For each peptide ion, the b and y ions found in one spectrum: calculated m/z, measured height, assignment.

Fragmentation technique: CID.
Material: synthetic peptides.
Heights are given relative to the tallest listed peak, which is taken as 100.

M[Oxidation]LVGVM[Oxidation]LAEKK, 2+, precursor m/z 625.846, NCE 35
261.127|21% (b2); 275.208|14% (y2); 360.195|43% (b3);
404.250|7% (y3); 475.287|7% (y4); 495.786|29% (y9++);
552.328|14% (y10++); 552.793|7% (b10++); 588.372|7% (y5);
735.407|21% (y6); 847.442|7% (b8); 891.497|100% (y8);
976.484|21% (b9); 990.565|50% (y9); 1104.579|7% (b10)

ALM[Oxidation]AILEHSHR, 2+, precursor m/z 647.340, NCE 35
312.178|11% (y2); 332.164|21% (b3); 399.210|32% (y3);
403.201|32% (b4); 446.243|5% (y7++); 481.762|5% (y8++);
516.285|32% (b5); 536.269|53% (y4); 555.280|47% (y9++);
611.822|16% (y10++); 629.369|79% (b6); 665.311|47% (y5);
758.412|11% (b7); 778.395|100% (y6); 891.480|26% (y7);
895.471|16% (b8); 962.517|32% (y8); 982.503|11% (b9);
1119.562|11% (b10)

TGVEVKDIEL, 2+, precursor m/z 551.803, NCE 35
261.145|9% (y2); 358.713|7% (y6++); 374.229|2% (y3);
387.187|13% (b4); 421.735|6% (b8++); 423.234|2% (y7++);
472.769|22% (y8++); 486.256|100% (b5); 489.255|4% (y4);
501.279|3% (y9++); 614.351|2% (b6); 617.350|24% (y5);
716.419|54% (y6); 729.378|2% (b7); 842.462|21% (b8);
971.504|39% (b9)

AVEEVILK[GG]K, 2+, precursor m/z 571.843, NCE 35
171.113|6% (b2); 300.155|8% (b3); 357.747|12% (y5++);
389.251|73% (y2); 422.269|1% (y6++); 429.198|29% (b4);
486.790|29% (y7++); 498.790|2% (b8++); 502.335|88% (y3);
528.266|56% (b5); 536.324|6% (y8++); 615.419|100% (y4);
641.350|50% (b6); 714.487|43% (y5); 754.435|55% (b7);
843.530|27% (y6); 972.572|23% (y7); 996.572|1% (b8)

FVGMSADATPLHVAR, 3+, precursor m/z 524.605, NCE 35
247.144|8% (b2); 304.166|1% (b3); 346.714|2% (y6++);
397.238|1% (y7++); 432.756|3% (y8++); 435.206|2% (b4);
490.270|2% (y9++); 569.304|8% (y11++); 634.824|3% (y12++);
663.335|100% (y13++); 692.420|4% (y6); 712.869|3% (y14++)

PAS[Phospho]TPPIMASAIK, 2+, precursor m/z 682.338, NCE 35
260.197|2% (y2); 310.675|2% (y6++); 331.234|2% (y3);
336.096|6% (b3); 418.266|6% (y4); 437.143|2% (b4);
464.270|10% (y9++); 489.303|5% (y5); 514.794|2% (y10++);
534.196|5% (b5); 598.293|3% (y11++); 620.344|11% (y6);
631.249|2% (b6); 633.812|75% (y12++); 733.428|2% (y7);
744.333|2% (b7); 830.480|11% (y8); 875.373|1% (b8);
927.533|100% (y9); 1028.581|12% (y10); 1104.479|1% (b11);
1195.579|5% (y11); 1217.564|2% (b12)